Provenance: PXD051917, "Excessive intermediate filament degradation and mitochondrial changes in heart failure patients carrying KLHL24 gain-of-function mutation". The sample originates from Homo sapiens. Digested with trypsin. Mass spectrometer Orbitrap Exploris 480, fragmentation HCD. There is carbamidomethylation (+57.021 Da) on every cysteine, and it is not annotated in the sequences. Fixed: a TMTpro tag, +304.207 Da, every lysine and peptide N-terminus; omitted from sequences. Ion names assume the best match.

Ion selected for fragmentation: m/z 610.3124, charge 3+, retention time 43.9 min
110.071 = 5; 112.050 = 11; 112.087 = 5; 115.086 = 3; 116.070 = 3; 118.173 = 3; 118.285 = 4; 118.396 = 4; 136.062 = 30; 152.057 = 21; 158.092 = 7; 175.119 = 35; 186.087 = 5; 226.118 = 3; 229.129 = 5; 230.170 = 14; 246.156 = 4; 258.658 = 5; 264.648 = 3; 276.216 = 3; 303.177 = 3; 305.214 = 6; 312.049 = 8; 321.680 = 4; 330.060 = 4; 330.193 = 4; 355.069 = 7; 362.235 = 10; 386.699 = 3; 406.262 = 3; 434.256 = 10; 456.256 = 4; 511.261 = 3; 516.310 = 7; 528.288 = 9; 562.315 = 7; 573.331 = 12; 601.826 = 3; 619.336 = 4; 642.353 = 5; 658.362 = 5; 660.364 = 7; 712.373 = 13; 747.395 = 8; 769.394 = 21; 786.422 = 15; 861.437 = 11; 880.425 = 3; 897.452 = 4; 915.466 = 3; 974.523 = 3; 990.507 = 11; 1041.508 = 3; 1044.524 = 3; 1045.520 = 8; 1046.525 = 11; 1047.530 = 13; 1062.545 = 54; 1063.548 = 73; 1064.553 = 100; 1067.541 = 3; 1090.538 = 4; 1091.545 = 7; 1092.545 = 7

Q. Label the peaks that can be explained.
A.
m/z 175.119: y1
m/z 246.156: y2
m/z 303.177: y3
m/z 528.288: y5
m/z 264.648: y5++
m/z 712.373: y7
m/z 769.394: y8
m/z 897.452: y9
m/z 1041.508: y11
m/z 362.235: b1
m/z 516.310: b3
m/z 573.331: b4
m/z 660.364: b5
m/z 158.092: y1-NH3
m/z 229.129: y2-NH3
m/z 511.261: y5-NH3
m/z 880.425: y9-NH3
m/z 642.353: b5-H2O
m/z 112.087: Imm-R-NH3
m/z 305.214: whole tag

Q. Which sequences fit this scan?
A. GPGGSQGSQGPSPQGAR (prob. 99%)
Another precursor seems to contribute: EQGQNLAR (2+), giving b2 562.315, b3 619.336, y6 658.362, b4 747.395, y7 786.422, b5 861.437, b6 974.523